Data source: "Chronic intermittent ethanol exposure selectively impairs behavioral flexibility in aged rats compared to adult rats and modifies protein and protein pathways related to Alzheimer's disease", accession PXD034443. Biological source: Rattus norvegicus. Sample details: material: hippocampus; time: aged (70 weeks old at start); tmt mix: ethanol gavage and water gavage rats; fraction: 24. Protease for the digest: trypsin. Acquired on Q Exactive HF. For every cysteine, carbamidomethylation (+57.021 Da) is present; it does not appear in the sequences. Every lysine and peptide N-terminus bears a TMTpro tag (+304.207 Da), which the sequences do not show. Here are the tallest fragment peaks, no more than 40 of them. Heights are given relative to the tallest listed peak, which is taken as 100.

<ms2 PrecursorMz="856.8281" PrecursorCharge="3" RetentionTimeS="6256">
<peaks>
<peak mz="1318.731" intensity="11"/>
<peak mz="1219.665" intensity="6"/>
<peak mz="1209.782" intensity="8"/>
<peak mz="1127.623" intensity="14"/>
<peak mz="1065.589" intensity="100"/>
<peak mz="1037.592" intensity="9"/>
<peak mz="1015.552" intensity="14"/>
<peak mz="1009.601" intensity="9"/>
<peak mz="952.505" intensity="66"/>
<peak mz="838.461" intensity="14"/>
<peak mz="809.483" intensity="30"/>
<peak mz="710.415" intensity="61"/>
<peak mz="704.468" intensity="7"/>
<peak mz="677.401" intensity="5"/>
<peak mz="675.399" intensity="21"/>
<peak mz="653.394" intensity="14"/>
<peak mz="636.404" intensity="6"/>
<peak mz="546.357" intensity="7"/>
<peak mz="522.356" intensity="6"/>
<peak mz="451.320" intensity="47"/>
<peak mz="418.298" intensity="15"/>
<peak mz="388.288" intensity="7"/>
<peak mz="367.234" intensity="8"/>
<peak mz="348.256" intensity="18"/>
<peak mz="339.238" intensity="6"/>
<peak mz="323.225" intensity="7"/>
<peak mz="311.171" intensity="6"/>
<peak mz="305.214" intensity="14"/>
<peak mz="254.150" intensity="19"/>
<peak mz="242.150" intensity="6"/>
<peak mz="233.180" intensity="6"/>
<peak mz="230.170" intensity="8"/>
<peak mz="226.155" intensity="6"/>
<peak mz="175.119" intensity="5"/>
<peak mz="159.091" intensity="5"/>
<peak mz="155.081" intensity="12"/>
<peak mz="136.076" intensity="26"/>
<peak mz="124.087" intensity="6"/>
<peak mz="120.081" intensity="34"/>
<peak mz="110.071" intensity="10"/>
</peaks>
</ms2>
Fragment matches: 136.076 = immonium Y | 155.081 = int. PG | 159.091 = immonium W | 242.150 = int. IQ | 254.150 = int. PGV | 305.214 = cleaved tag | 367.234 = int. IPGV | 418.298 = b1 | 451.320 = y1 | 546.357 = b2 | 653.394 = y2 | 675.399 = b3 | 710.415 = y3 | 809.483 = y4 | 838.461 = b4 | 952.505 = b5 | 1009.601 = y6 | 1037.592 = a6 | 1065.589 = b6 | 1219.665 = b8 | 1318.731 = b9
Matches:
* LQEYNIPGVIQSLVGW(ox)K [90%]
Formula: C107[13C]14H192N24[15N]4O32
Precursor error: +0.6 ppm
Share of listed intensity explained: 73%
Cleavages seen: 13 of 16
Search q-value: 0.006
Protein: Phosphatidate cytidylyltransferase 2 (Cds2, Q91XU8)
Protein positions: 311-327
Precursor neutral mass: 2567.462 Da